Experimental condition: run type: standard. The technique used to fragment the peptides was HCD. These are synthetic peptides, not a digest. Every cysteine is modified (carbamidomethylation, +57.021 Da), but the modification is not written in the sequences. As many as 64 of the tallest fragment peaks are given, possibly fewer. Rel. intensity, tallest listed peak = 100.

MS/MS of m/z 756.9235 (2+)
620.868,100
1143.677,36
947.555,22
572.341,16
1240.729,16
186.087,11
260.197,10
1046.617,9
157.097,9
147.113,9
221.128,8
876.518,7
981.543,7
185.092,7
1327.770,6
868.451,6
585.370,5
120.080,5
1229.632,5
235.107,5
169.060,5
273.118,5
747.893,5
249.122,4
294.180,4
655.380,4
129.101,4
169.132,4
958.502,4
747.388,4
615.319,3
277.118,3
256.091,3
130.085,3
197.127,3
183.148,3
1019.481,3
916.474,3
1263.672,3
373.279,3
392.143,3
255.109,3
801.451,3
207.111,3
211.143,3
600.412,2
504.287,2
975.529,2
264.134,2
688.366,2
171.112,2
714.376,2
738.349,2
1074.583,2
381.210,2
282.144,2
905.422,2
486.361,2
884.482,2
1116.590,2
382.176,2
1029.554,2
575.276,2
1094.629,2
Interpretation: GQSPPVAEFNLLLK (confidence 0.99)
Elemental formula: C70H113N17O20
Theoretical neutral mass: 1511.8348 Da
Bond coverage: 11 of 13
Order taken from the database: G1-Q2, E8-F9
Peak identities:
y11^2 620.868
y10 1143.677
y8 947.555
y10^2 572.341
y11 1240.729
b2 186.087
y2 260.197
y9 1046.617
internal-SP-CO 157.097
y1 147.113
y7 876.518
internal-SP 185.092
y12 1327.770
F immonium 120.080
b2-NH3 169.060
b3 273.118
internal-EF-CO 249.122
internal-PPV 294.180
y12-H2O^2 655.380
y1-H2O 129.101
internal-PV-CO 169.132
internal-EF 277.118
b3-NH3 256.091
y1-NH3 130.085
internal-PV 197.127
y3 373.279
b3-H2O 255.109
y5 600.412
internal-SPP-H2O 264.134
internal-VA 171.112
internal-SPPV 381.210
internal-SPP 282.144
y4 486.361